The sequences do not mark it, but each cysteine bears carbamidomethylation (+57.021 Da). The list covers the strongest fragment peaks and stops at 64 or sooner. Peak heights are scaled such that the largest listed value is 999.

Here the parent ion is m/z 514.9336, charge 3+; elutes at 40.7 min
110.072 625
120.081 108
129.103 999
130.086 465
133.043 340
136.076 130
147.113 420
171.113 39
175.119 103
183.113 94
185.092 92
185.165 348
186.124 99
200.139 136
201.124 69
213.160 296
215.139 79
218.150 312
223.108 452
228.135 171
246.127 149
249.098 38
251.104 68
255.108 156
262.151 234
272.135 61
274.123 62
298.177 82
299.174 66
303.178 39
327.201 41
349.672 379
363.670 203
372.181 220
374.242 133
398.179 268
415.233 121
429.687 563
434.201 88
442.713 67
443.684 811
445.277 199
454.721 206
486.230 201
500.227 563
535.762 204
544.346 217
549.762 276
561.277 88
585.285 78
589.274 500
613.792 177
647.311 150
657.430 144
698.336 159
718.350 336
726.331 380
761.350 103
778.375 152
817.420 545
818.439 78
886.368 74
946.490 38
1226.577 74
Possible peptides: {"DRPYGHCLVAGVAK": 0.99}
Modified residues: only the fixed ones; Theoretical neutral mass: 1541.7773 Da; Error: +1.1 ppm; Share of listed intensity explained: 63%; Bond coverage: 10 of 13; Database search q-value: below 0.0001; Protein match: 60S ribosomal protein L27 (LOC101255809, A0A3Q7HCR0); Location: 35-48
Fragment assignments: 110.072 imm. H; 129.103 y1-H2O; 130.086 y1-NH3; 133.043 imm. C(cam); 136.076 imm. Y; 147.113 y1; 171.113 VA internal; 185.165 LV-CO internal; 200.139 y2-H2O; 201.124 y2-NH3; 213.160 LV internal; 218.150 y2; 228.135 VAG internal; 246.127 CL-CO internal; 255.108 b2-NH3; 272.135 b2; 274.123 CL internal; 299.174 AGVA internal; 327.201 VAGV internal; 363.670 b6^2; 374.242 y4; 443.684 b7^2; 445.277 y5; 500.227 b8^2; 544.346 y6; 549.762 b9^2; 561.277 a5; 585.285 b10^2; 589.274 b5; 613.792 b11^2; 657.430 y7; 698.336 a6; 726.331 b6; 886.368 b7; 1226.577 b11

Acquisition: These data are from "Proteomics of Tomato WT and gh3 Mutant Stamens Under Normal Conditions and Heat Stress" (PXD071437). The biological source of the sample is Solanum lycopersicum. The digestion used trypsin. The peptides were measured on Q Exactive.